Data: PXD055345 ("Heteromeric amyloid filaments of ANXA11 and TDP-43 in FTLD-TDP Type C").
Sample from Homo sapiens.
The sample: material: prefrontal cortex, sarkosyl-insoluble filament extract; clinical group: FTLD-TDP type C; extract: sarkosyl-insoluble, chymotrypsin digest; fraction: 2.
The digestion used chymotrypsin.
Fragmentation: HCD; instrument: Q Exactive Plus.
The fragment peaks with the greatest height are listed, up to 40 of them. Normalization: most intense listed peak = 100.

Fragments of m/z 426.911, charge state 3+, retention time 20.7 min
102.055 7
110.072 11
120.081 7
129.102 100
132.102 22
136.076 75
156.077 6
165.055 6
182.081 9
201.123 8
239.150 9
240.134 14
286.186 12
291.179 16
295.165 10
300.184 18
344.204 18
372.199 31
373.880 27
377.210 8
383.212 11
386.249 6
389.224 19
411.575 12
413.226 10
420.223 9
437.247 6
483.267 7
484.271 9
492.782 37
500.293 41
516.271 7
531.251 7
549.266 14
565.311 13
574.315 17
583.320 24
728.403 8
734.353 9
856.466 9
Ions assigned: 132.10 [y1 +L] | 295.17 [y2 +Y] | 372.20 [b4] | 500.29 [b5 +K] | 300.18 [b6²⁺ +V] | 728.40 [b7 +E] | 856.47 [b8 +Q] | 492.78 [b9²⁺ +K] | 574.32 [b10²⁺ +Y] | 483.27 [b5-NH3] | 291.18 [b6-H2O²⁺] | 420.22 [b8-NH3²⁺] | 484.27 [b9-NH3²⁺] | 565.31 [b10-H2O²⁺] | 344.20 [a4] | 549.27 [internal EQKY] | 102.06 [immonium E] | 136.08 [immonium Y]
Proposed peptides:
1. RSGAKVEQKYL (secure)
Mods: none | Calculated mass: 1277.7092 Da